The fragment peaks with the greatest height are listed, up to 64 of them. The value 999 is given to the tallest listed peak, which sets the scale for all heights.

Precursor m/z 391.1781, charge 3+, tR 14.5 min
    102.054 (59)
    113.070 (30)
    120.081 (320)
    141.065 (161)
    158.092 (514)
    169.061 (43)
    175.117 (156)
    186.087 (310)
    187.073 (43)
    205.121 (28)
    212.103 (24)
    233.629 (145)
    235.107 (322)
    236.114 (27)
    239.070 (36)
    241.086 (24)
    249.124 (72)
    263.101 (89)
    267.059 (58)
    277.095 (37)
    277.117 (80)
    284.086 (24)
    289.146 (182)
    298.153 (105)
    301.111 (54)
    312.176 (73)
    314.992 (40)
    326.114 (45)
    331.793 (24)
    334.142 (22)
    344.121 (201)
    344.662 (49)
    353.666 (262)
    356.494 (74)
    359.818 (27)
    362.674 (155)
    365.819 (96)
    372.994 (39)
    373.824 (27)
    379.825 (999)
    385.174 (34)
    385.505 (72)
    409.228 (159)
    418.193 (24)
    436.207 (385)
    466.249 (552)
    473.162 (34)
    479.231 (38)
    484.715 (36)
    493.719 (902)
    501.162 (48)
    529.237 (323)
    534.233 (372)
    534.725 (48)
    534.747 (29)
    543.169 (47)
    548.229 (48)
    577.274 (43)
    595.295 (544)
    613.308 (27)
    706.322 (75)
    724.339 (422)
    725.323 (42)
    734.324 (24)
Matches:
  NADFEEGPHR - confident
Formula: C49H70N16O18; Theoretical neutral mass: 1170.5054 Da
Identified fragments:
175.117 y1 +R
312.176 y2 +H
409.228 y3 +P
205.121 y3++
466.249 y4 +G
233.629 y4++
595.295 y5 +E
298.153 y5++
724.339 y6 +E
362.674 y6++
436.207 y7++ +F
493.719 y8++ +D
529.237 y9++ +A
186.087 b2 +NA
301.111 b3 +D
577.274 y5-H2O
289.146 y5-H2O++
706.322 y6-H2O
353.666 y6-H2O++
484.715 y8-H2O++
169.061 b2-NH3
284.086 b3-NH3
158.092 a2
385.174 p-H2O+++
385.505 p-NH3+++
187.073 int(AD)
235.107 int(DF-CO)
249.124 int(FE-CO)
263.101 int(DF)
277.117 int(FE)
334.142 int(ADF)
102.054 immonium E
120.081 immonium F

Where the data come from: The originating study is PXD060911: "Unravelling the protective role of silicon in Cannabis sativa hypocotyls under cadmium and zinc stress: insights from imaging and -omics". Organism of origin: Cannabis sativa. About 50 mg hypocotyl lysed (PreOmics iST), homogenized, sequentially extracted into 3 cell wall protein fractions, Bradford quantified, 50 µg digested (iST); nanoLC (Eksigent NanoLC-425) coupled to TripleTOF 6600+. Experimental condition: material: hypocotyl; treatment: cadmium + silicon. Proteolytic enzyme: trypsin. The measurements used TripleTOF 6600 as the mass spectrometer and CID for fragmentation.